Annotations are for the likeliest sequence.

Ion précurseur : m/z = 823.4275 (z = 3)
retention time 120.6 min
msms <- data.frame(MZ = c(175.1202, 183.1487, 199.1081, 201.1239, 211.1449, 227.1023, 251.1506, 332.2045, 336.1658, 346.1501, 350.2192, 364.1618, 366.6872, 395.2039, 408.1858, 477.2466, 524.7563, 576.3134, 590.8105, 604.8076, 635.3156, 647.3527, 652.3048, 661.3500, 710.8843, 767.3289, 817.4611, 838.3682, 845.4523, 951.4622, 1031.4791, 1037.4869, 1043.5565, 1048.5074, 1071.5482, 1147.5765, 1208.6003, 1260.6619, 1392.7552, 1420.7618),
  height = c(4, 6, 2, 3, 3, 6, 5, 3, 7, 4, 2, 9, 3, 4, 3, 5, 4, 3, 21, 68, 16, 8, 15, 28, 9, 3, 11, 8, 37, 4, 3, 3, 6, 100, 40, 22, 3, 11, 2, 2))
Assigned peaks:
  175.1202 y1 +R
  395.2039 y3 +YG
  652.3048 y5 +QE
  767.3289 y6 +D
  838.3682 y7 +A
  951.4622 y8 +I
  1048.5074 y9 +P
  524.7563 y9^2
  1147.5765 y10 +V
  1260.6619 y11 +L
  635.3156 b5
  366.6872 b6^2 +P
  845.4523 b7 +L
  1071.5482 b9 +PE
  1208.6003 b10 +H
  604.8076 b10^2
  661.3500 b11^2 +L
  1420.7618 b12 +V
  710.8843 b12^2
  1031.4791 y9-NH3
  817.4611 a7
  1043.5565 a9
  183.1487 PL-CO internal
  199.1081 EP-CO internal
  211.1449 PL internal
  227.1023 EP internal
  251.1506 HL internal
  346.1501 PEH-H2O internal
  350.2192 HLV internal
  364.1618 PEH internal
  477.2466 LPEH internal
  576.3134 PEHLV internal
Top hit: RYSVEPLPEHLVPIADQEYGR (99%)
Chemical formula: C111H170N30O34 | Matched intensity: 90% | Bond coverage: 13 of 20 | From protein: Uncharacterized protein R144.12 (R144.12, Q629J5) | Taxon: Caenorhabditis elegans | Order taken from the database: R1-E5, P8-E9, Q17-E18, Y19-G20

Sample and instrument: Species in the dataset: Caenorhabditis elegans and Homo sapiens. The proteins underwent trypsin digestion. Spectra were recorded on Q Exactive HF using HCD fragmentation.